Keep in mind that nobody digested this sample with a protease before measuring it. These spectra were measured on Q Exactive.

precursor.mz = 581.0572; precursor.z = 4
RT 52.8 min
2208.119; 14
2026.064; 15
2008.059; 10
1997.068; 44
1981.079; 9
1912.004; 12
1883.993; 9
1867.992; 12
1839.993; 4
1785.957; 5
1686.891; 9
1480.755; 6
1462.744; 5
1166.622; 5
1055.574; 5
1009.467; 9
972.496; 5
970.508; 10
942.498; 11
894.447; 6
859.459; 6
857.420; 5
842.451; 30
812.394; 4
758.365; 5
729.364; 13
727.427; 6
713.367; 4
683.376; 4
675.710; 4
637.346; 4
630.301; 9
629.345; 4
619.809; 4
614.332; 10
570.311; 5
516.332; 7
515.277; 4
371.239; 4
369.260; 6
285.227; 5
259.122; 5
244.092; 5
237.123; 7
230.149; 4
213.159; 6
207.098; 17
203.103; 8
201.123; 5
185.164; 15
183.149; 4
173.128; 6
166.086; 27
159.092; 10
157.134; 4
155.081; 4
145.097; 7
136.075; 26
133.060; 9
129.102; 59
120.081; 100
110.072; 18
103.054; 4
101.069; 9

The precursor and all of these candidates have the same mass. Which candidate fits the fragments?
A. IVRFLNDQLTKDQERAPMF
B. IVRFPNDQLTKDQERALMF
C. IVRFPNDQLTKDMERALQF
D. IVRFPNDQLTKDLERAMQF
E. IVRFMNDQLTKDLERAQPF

Final answer: B, IVRFPNDQLTKDQERALMF. How many b and y ions does each candidate match? 6 for A, 15 for B, 11 for C, 11 for D and 5 for E.

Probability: 99%
Peak identities:
y1+	166.086
y5+	637.346
y7+	894.447
y8+	1009.467
y10++	619.809
y18+	2208.119
b2+	213.159
b3+	369.260
b4+	516.332
b6+	727.427
b7+	842.451
b8+	970.508
b15+++	614.332
b16+	1912.004
b17+++	675.710
y12-NH3+	1462.744
b10-H2O+	1166.622
b17-NH3+	2008.059
a2+	185.164
a16+	1883.993
internal-TK	230.149
internal-DQ	244.092
Imm-F	120.081